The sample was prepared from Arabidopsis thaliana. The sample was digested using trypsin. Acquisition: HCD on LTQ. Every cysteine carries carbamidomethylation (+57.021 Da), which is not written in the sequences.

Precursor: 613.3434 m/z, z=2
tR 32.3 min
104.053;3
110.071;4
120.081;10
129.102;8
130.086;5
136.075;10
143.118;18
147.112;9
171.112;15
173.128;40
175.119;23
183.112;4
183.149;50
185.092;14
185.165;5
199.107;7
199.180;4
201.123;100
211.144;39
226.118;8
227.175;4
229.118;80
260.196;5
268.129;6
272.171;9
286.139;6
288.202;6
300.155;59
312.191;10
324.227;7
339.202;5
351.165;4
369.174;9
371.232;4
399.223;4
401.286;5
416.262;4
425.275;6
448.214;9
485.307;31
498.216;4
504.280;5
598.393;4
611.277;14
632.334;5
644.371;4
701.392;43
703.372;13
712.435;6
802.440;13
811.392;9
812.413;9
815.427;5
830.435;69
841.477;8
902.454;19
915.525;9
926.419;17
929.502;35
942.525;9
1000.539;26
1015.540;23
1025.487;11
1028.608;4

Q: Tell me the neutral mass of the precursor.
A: Evaluating 2 × (m/z − 1.00728) gives 1224.672 Da.

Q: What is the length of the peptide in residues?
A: 11 amino acid residues.

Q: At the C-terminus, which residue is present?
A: R, that is, arginine.

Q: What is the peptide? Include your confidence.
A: PIISSDEIVPR (confidence 99%)

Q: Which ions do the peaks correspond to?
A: 183.15: a2+, 211.14: b2+, 175.12: y1+, 1015.54: y9+, 902.45: y8+, 272.17: y2+, 324.23: b3+, 815.43: y7+

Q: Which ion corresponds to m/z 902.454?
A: You are looking at y8+ at m/z 902.454, which corresponds to the last 8 residues (SSDEIVPR), charge 1+.